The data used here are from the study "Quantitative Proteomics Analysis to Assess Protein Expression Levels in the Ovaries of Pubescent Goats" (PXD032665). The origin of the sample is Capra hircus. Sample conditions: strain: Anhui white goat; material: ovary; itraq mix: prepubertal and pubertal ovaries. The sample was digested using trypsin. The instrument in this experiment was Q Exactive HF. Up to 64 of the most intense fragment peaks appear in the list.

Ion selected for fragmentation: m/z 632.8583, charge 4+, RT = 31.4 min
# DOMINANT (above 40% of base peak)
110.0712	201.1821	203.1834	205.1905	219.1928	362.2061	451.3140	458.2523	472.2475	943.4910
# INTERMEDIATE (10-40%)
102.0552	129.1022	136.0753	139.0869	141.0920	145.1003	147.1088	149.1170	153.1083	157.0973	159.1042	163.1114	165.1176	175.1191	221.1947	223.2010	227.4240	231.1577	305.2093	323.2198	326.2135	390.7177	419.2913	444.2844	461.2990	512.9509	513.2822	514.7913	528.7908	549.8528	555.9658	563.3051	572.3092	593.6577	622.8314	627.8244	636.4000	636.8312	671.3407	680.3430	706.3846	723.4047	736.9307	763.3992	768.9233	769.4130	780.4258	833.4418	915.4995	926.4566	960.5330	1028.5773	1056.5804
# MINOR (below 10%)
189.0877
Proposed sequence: (+304.21)-RFDGYISESATNK(+304.21)K(+304.21) - 99%
Theoretical neutral mass: 2527.4163 Da; Precursor mass error: -4.8 ppm; Share of listed intensity explained: 41%; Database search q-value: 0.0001; Measured neutral mass: 2527.404 Da
Interpreted peaks: 102.06 = immonium E, 136.08 = immonium Y, 231.16 = b1++, 305.21 = whole tag, 362.21 = b3++, 390.72 = b4++, 451.31 = y1+, 472.25 = b5++, 528.79 = b6++, 549.85 = y4++, 563.31 = b7-H2O++, 572.31 = b7++, 627.82 = b8-H2O++, 636.83 = b8++, 671.34 = b9-H2O++, 680.34 = b9++, 706.38 = b3-NH3+, 723.40 = b3+, 736.93 = y8++, 763.40 = b4-NH3+, 780.43 = b4+, 915.50 = a5+, 926.46 = b5-NH3+, 943.49 = b5+, 1028.58 = a6+, 1056.58 = b6+